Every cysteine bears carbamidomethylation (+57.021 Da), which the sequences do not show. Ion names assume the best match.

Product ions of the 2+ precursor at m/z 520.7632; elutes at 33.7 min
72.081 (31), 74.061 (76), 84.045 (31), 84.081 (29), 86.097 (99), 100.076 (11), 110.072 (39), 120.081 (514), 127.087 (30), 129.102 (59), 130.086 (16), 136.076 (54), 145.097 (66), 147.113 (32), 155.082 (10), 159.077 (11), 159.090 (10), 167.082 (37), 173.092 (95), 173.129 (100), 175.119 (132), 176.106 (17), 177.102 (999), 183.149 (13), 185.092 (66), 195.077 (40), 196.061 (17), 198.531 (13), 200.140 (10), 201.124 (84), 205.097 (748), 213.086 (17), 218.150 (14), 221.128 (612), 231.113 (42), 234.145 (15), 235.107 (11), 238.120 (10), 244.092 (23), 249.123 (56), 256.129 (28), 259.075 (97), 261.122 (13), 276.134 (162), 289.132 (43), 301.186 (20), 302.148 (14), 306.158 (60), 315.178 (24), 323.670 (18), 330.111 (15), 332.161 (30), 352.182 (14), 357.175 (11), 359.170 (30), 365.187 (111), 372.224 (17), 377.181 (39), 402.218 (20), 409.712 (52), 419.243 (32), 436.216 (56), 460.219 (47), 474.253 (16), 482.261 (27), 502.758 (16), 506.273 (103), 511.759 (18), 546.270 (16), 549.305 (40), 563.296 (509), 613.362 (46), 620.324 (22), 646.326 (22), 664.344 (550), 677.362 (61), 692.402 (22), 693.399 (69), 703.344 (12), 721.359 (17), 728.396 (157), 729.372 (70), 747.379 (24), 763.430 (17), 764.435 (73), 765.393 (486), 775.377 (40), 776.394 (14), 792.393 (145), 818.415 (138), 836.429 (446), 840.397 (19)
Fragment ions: y_1 +R = 175.12 | y_2 +M = 306.16 | y_3 +L = 419.24 | y_4 +S = 506.27 | y_5 +G = 563.30 | y_6 +T = 664.34 | y_7 +T = 765.39 | y_8 +A = 836.43 | b_2 +GF = 205.10 | b_3 +A = 276.13 | b_4 +T = 377.18 | y_2-NH3 = 289.13 | y_3-NH3 = 402.22 | y_5-NH3 = 546.27 | y_6-H2O++ = 323.67 | y_7-H2O = 747.38 | y_8-H2O = 818.42 | y_8-H2O++ = 409.71 | b_4-H2O = 359.17 | b_5-H2O = 460.22 | a_2 = 177.10 | p-H2O++ = 511.76 | internal AT-CO = 145.10 | internal AT-H2O = 155.08 | internal TG = 159.08 | internal AT = 173.09 | internal SL-CO = 173.13 | internal SL = 201.12 | internal SLM = 332.16 | T immonium = 74.06 | L/I immonium = 86.10 | F immonium = 120.08
Potential peptides:
  GFATTGSLMR: 0.99
Formula: C44H73N13O14S | Calculated mass: 1039.5121 Da | Matched intensity: 68% | Bonds covered: 8 of 9 | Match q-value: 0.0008 | Protein: Alpha-mannosidase (SMACR_00353, A0A8S8ZHH8) | Position in protein: 908-917 | Organism: Sordaria macrospora | Precursor neutral mass: 1039.512 Da | Specificity: one end was not made by the enzyme

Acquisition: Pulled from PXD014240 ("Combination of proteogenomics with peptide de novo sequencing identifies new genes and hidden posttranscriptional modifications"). The analysed material came from Sordaria macrospora. Conditions of this sample: strain: R19027 (wild type); genotype: wild type; genome: PRJNA391581; material: mycelium; time: 7 days; medium: BMM liquid medium; method: trypsin digestion, pH 8. Protein digestion was performed with trypsin.